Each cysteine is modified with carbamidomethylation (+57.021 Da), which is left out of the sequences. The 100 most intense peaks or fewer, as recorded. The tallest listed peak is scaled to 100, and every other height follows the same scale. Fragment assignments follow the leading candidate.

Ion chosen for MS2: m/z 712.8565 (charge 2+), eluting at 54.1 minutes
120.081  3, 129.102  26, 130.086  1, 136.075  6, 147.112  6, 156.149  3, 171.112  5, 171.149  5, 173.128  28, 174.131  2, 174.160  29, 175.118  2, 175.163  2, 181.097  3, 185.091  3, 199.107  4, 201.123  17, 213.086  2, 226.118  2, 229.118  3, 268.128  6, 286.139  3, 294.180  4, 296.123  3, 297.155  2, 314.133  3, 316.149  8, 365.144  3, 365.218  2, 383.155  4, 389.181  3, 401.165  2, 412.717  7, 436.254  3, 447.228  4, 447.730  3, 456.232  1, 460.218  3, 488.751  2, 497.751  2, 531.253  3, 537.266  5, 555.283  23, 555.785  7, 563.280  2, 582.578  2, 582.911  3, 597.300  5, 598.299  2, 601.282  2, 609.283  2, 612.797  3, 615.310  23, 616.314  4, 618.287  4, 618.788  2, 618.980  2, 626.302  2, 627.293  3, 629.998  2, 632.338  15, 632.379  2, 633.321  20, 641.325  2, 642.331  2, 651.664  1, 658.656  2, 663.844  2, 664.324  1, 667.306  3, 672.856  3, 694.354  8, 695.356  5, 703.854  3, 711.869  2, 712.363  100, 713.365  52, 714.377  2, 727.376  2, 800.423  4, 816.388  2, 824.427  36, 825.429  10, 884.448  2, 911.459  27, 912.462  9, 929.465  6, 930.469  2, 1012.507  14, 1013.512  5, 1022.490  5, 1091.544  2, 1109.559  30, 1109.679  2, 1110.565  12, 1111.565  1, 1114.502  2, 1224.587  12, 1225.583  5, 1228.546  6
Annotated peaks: 147.112: y1; 294.180: y2; 365.218: y3; 436.254: y4; 727.376: y6; 824.427: y7; 412.717: y7++; 911.459: y8; 456.232: y8++; 1012.507: y9; 1109.559: y10; 555.283: y10++; 1224.587: y11; 612.797: y11++; 201.123: b2; 316.149: b3; 601.282: b6; 129.102: y1-H2O; 130.086: y1-NH3; 447.228: y8-H2O++; 497.751: y9-H2O++; 1091.544: y10-H2O; 1114.502: b11-NH3; 173.128: a2; 703.854: precursor-H2O++; 171.112: internal PT-CO; 181.097: internal PT-H2O; 185.091: internal SP; 199.107: internal PT; 213.086: internal DP; 229.118: internal LD; 268.128: internal PTS-H2O; 286.139: internal PTS; 296.123: internal DPT-H2O; 314.133: internal DPT; 389.181: internal PYQ; 401.165: internal DPTS; 460.218: internal PYQA; 531.253: internal PYQAA; 120.081: imm F; 136.075: imm Y; 174.131: a2 iso1; 447.730: y8-H2O++ iso1; 555.785: y10++ iso1; 825.429: y7 iso1; 912.462: y8 iso1; 1013.512: y9 iso1; 1110.565: y10 iso1; 1111.565: y10 iso2; 1225.583: y11 iso1
Likeliest peptide: SLDPTSPYQAAFK (99%)
Modifications: none
Theoretical neutral mass: 1423.6983 Da
Precursor error: +0.1 ppm
Share of listed intensity explained: 51%
Neutral mass: 1423.698 Da
Order taken from the database: S1-L2, Y8-Q9

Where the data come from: EVs from cells on MRS agar by differential centrifugation; 20 µg protein in SDS Tris buffer, sonicated, TCA precipitated, Trypsin/Lys-C digested; nanoLC (UltiMate 3000) with Q Exactive HF, data-dependent MS/MS. Sample conditions: organism: Lactiplantibacillus plantarum; strain: PCM 2675; material: extracellular vesicles; medium: MRS agar. The peptides come from proteins digested with trypsin. The peptides were measured on Q Exactive HF.